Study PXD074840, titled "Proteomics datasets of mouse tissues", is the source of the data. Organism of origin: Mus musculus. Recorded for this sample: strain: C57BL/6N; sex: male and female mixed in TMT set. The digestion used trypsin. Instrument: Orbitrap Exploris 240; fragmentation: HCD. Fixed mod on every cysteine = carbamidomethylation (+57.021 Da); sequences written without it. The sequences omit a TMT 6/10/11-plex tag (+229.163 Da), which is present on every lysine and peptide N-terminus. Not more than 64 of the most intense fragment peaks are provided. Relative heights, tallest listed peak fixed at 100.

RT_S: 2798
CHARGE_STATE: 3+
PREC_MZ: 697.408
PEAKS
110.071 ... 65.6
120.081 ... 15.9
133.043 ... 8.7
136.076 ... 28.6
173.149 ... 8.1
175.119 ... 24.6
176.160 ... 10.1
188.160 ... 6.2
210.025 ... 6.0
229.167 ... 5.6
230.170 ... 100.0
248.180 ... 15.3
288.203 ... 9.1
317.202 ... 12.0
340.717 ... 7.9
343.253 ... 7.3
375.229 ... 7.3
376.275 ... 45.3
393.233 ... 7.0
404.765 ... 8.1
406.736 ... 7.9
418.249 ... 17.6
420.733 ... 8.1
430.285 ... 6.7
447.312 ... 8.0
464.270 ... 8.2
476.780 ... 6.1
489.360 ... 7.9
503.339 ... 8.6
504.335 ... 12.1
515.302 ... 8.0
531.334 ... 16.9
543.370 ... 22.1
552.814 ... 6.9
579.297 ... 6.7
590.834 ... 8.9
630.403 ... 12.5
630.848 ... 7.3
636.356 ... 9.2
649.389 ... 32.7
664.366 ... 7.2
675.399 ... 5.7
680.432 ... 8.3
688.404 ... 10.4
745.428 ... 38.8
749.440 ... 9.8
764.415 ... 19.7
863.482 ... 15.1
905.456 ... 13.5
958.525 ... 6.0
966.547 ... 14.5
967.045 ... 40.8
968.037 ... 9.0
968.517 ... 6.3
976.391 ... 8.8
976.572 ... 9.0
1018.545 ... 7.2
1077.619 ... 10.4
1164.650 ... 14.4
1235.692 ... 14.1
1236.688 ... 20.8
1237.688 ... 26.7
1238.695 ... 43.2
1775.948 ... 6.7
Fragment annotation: 376.28 (y1), 393.23 (b1), 464.27 (b2), 636.36 (b4), 749.44 (b5), 136.08 (imm. Y), 230.17 (intact tag)
Peptide call: YATALYSAASKEK [fairly high, 90%]
Calculated monoisotopic mass: 2089.2028 Da | Cleavages seen: 5 of 12 | Source protein: ATP synthase peripheral stalk subunit OSCP, mitochondrial (Atp5po, Q9DB20) | Location: 41-53 | Organism: Mus musculus